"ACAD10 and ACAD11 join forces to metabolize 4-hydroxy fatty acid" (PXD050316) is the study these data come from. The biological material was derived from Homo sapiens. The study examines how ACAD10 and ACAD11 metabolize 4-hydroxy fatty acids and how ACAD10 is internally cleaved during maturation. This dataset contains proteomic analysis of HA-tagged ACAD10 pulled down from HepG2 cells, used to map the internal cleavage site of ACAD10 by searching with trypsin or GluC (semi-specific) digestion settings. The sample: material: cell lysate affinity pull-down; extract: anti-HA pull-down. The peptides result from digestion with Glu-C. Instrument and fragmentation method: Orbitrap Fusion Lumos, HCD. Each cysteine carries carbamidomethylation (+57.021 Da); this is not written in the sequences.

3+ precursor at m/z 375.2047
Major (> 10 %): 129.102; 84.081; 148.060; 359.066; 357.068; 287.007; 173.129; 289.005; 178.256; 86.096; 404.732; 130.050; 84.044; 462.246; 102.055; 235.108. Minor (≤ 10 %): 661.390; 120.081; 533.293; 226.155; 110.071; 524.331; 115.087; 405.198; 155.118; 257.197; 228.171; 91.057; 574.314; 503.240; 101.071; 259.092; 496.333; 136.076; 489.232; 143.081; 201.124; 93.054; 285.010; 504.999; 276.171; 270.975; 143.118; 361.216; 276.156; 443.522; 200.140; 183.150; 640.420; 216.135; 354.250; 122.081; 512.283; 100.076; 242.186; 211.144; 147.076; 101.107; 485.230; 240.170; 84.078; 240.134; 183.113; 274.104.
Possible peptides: {"TVDFKKKEE": "99%"}
Modified residues: none
Elemental formula: C50H82N12O17
Precursor mass error: +0.2 ppm
Intensity explained: 32%
Protein's organism: Homo sapiens
Observed mass: 1122.592 Da
Matched peaks: E-H2O immonium (84.044), K-NH3 immonium (84.081), K immonium (101.107), E immonium (102.055), F immonium (120.081), y1-H2O (130.050), y1 (148.060), a2 (173.129), b2-H2O (183.113), b2 (201.124), y2-H2O (259.092), y6^2 (404.732), y3 (405.198), y7^2 (462.246), y4 (533.293), y5 (661.390)